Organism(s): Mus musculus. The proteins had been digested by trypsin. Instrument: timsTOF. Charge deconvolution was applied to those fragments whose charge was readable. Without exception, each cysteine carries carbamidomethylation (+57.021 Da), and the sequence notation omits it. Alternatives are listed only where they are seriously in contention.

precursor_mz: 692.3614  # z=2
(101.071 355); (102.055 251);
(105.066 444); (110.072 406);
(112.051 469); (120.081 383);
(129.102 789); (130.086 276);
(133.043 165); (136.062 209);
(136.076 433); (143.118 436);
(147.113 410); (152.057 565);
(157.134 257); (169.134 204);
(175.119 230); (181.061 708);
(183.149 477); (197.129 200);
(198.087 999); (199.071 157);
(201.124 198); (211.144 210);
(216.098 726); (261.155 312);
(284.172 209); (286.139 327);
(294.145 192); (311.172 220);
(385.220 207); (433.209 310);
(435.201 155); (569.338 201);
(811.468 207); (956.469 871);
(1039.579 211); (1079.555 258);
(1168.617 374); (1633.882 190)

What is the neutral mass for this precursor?
Result 1382.708 Da; calc: (m/z − 1.00728) × 2.

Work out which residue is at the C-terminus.
Lysine, symbol K.

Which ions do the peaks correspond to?
198.087: b2-H2O
129.102: y1-H2O
216.098: b2
147.113: y1
110.072: immonium H
1168.617: y10
101.071: immonium Q
130.086: y1-NH3
102.055: immonium E
1039.579: y9
284.172: y2
811.468: y7
385.220: y3
569.338: y5
199.071: b2-NH3

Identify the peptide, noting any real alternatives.
SQEDLEIALTHK
Certainty: almost certain, 99%

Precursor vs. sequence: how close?
Expected m/z 692.3594; deviation +3.0 ppm.

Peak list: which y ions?
y1, y2, y3, y5, y7, y9 and y10.

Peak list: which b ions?
b2.